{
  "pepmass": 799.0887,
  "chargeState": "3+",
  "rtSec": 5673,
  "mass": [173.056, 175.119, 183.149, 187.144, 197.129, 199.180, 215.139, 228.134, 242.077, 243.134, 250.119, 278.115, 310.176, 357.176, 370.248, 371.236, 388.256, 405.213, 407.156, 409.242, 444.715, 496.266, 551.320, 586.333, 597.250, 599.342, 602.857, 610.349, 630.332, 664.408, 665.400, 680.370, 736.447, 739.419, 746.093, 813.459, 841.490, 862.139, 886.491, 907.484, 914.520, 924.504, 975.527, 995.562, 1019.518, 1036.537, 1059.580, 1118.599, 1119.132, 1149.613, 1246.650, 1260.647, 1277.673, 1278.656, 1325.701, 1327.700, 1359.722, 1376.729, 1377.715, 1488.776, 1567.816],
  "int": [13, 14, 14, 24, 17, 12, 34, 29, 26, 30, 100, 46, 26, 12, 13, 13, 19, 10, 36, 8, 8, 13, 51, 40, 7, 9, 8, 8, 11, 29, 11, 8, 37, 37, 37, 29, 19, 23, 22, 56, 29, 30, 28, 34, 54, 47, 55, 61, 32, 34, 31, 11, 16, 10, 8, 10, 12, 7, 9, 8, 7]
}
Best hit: NYEIERTIVQLENEIYQIK
Conf.: confident, 99%
Backbone bonds with an ion: 10 of 18; Neutral mass: 2394.244 Da; Order not fixed by the main ion series: N1-Y2, I4-I8, N13-E14, Q17-K19
Labelled peaks: int. TI-CO (187.144); int. TI-H2O (197.129); int. TI (215.139); int. VQ (228.134); int. EI (243.134); a2 (250.119); b2 (278.115); int. LEN (357.176); y3-H2O (370.248); y3-NH3 (371.236); y3 (388.256); int. IYQ (405.213); b3 (407.156); b7-H2O²⁺ (444.715); y4 (551.320); y10-H2O²⁺ (630.332); y5 (664.408); b11²⁺ (680.370); y7 (907.484); b8 (1019.518); y8 (1036.537); y17²⁺ (1059.580); b9 (1118.599); y9 (1149.613); b10 (1246.650); y10-NH3 (1260.647); y10 (1277.673); b11 (1359.722); y11 (1376.729); b12 (1488.776)

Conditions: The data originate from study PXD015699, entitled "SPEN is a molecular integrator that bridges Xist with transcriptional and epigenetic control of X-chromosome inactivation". Taxonomy: Mus musculus. The study asks how the Xist-binding protein SPEN mediates gene silencing during X-chromosome loss of activity in mouse embryos and embryonic stem cells. Proteomics after GFP-trap pull-down from nuclear extracts was used to identify protein partners of SPEN's SPOC domain. Nuclear extracts from 50 million cells, sonication and Benzonase digestion, overnight GFP-trap magnetic agarose immunoprecipitation, five washes. Sample conditions: material: nuclear extract; extract: GFP-trap immunoprecipitate. Protease for the digest: trypsin. The fragmentation method was HCD, and the measurements were made on Q Exactive HF-X.